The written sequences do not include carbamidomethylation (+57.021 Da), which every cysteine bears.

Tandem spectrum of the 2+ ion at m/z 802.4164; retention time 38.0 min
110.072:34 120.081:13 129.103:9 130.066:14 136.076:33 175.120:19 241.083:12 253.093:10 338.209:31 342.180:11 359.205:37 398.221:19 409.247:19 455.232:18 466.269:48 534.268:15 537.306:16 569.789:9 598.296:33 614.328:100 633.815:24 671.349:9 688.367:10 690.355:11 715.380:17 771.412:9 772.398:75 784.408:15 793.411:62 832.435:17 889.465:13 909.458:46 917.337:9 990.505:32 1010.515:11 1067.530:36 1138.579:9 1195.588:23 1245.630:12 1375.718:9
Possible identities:
1) [Gln->pyro-Glu]-QLLAGAGTHGTPSAPSR (prob. 99%)
Modified residues: cyclisation to pyroglutamate on the N-terminus
Chemical formula: C68H110N22O23
Precursor mass error: +4.3 ppm
Cleavages seen: 12 of 16
From protein: Pleckstrin homology domain-containing family G member 5 (PLEKHG5, O94827)
Protein's organism: Homo sapiens
Order taken from the database: Q1-L2, P12-A14, P15-S16
Annotated peaks: {"y6": 614.328, "y8": 772.398, "prec-18^2": 793.411, "b5": 466.269, "y9": 909.458, "y3": 359.205, "y11": 1067.530, "immonium H": 110.072, "y13^2": 598.296, "b11": 990.505, "b3": 338.209, "y14^2": 633.815, "y13": 1195.588, "y1": 175.120, "b4": 409.247, "y9^2": 455.232, "b9": 832.435, "y7": 715.380, "b6": 537.306, "y11^2": 534.268, "b10": 889.465, "b14": 1245.630, "y3-17": 342.180, "y10": 1010.515, "y15^2": 690.355, "y12^2": 569.789}

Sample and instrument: The sample material stems from Homo sapiens. Ions fragmented via HCD.